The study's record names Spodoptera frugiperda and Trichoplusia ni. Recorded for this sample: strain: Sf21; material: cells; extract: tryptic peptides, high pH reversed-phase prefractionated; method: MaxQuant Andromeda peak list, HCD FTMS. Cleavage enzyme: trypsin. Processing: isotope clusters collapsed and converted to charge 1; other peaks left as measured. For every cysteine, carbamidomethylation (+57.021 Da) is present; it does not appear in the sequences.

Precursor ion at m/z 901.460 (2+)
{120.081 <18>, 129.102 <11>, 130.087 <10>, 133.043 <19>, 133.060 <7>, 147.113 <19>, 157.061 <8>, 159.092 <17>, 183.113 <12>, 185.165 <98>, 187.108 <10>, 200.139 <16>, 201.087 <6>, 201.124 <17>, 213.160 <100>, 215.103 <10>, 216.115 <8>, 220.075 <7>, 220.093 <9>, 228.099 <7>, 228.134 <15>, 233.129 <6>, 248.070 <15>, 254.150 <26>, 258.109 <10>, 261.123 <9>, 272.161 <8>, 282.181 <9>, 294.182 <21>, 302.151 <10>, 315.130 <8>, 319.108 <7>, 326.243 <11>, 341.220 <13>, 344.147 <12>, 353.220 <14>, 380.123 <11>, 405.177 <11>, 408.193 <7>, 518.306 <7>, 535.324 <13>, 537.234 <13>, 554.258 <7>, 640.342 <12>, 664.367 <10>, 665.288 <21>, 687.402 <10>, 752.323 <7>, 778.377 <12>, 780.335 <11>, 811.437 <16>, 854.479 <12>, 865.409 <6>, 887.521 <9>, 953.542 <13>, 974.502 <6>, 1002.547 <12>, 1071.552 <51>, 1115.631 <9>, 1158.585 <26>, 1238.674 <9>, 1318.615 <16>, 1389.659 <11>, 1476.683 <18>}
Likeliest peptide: LVLSACSPYFEQIFK
Probability correct: 0.99
Other contenders: none in contention
PTMs: only the fixed ones; Molecular formula: C85H128N18O23S; Calculated mass: 1800.9120 Da; Intensity explained: 65%; Bond coverage: 12 of 14; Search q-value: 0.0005; Measured neutral mass: 1800.905 Da; Stretches of unproven order: L1-V2, Q12-I13
Fragment matches:
m/z 147.113: y(1)
m/z 294.182: y(2)
m/z 535.324: y(4)
m/z 664.367: y(5)
m/z 811.437: y(6)
m/z 974.502: y(7)
m/z 1071.552: y(8)
m/z 1158.585: y(9)
m/z 1318.615: y(10)
m/z 1389.659: y(11)
m/z 1476.683: y(12)
m/z 213.160: b(2)
m/z 326.243: b(3)
m/z 129.102: y(1)-H2O
m/z 130.087: y(1)-NH3
m/z 185.165: a(2)
m/z 183.113: internal LS-H2O
m/z 201.124: internal LS
m/z 220.075: internal CS-CO
m/z 233.129: internal PY-CO
m/z 248.070: internal CS
m/z 254.150: internal LSA-H2O
m/z 258.109: internal EQ
m/z 261.123: internal PY
m/z 272.161: internal LSA
m/z 319.108: internal SAC
m/z 405.177: internal FEQ
m/z 408.193: internal PYF
m/z 537.234: internal PYFE
m/z 778.377: internal PYFEQI
m/z 120.081: F immonium
m/z 133.043: C(cam) immonium